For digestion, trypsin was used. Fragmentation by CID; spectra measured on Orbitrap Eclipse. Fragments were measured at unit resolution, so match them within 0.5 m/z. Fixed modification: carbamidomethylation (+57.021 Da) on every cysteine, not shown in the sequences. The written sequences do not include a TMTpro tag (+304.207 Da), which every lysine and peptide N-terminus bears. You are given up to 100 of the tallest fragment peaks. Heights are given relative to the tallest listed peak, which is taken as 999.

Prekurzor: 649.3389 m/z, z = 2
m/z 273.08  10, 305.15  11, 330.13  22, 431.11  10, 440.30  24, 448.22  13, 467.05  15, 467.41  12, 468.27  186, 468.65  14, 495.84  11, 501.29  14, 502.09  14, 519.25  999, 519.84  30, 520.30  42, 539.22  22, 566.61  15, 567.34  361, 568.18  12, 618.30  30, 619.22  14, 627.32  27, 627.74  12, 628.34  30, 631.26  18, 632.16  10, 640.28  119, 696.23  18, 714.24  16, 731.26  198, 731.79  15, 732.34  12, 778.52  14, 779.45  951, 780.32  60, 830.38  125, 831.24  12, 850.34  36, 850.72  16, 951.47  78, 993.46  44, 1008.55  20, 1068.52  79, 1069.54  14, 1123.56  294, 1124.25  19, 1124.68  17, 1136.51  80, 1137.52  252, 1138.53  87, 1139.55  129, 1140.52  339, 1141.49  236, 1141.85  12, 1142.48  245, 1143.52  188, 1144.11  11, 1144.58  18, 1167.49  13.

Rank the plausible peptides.
YVPDATGDR, confident, 99%

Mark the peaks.
519.25 y5 | 779.45 b4 | 567.34 b2 | 1123.56 b8 | 731.26 y7 | 468.27 b1 | 830.38 y8 | 640.28 precursor-18^2 | 951.47 b6 | 780.32 b4 iso1 | 850.34 b5 | 440.30 a1 | 539.22 a2 | 330.13 y3-17 | 568.18 b2 iso1 | 831.24 y8 iso1

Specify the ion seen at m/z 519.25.
At m/z 519.25: y5, corresponding to the last 5 residues (ATGDR), charge 1+.

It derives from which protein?
Electron transfer flavoprotein subunit beta (J4032_15525, A0ABY3WSH2), residues 11 to 19 (other genes whose proteins hold it: 2).

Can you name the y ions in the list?
y5, y7 and y8.

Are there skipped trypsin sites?
Count: 0.